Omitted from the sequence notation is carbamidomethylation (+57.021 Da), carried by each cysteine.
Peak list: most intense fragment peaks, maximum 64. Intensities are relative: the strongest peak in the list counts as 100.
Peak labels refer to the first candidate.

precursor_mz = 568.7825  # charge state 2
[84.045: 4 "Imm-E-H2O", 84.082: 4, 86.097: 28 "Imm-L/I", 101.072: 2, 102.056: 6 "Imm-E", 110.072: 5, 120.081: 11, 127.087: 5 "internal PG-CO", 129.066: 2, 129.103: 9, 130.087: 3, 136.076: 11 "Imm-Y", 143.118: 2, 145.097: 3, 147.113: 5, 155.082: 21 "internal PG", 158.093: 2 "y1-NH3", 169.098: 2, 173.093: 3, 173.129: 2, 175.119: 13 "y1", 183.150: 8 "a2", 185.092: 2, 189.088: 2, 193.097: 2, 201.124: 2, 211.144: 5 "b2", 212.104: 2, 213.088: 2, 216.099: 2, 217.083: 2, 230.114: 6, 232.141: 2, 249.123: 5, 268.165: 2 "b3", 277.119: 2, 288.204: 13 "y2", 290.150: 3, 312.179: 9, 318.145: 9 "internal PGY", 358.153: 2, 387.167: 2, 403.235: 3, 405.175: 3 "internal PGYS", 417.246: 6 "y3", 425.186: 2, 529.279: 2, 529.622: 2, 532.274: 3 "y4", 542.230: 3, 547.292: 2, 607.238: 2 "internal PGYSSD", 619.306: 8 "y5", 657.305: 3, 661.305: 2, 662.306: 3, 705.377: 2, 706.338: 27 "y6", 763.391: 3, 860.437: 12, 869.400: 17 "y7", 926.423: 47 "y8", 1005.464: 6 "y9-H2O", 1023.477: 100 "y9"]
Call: IPGYSSDELR 99%
Monoisotopic mass: 1135.5510 Da; Precursor error: -0.4 ppm; Intensity explained: 72%; Bond coverage: 9 of 9; Observed mass: 1135.550 Da

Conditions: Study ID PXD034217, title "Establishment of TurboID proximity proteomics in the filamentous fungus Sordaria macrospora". The sample material stems from Sordaria macrospora. Conditions of this sample: material: mycelium; medium: Sordaria Westergaard's medium with 50 nM biotin and 40 mg/L arginine; time: 4 days growth; treatment: biotin boost 10 µM, 30 min; extract: biotin affinity purification (Strep-Tactin). Cleavage enzyme: trypsin. Acquisition instrument: Q Exactive HF. Multiply charged fragments may be listed at their singly charged m/z, since the data were charge-deconvoluted.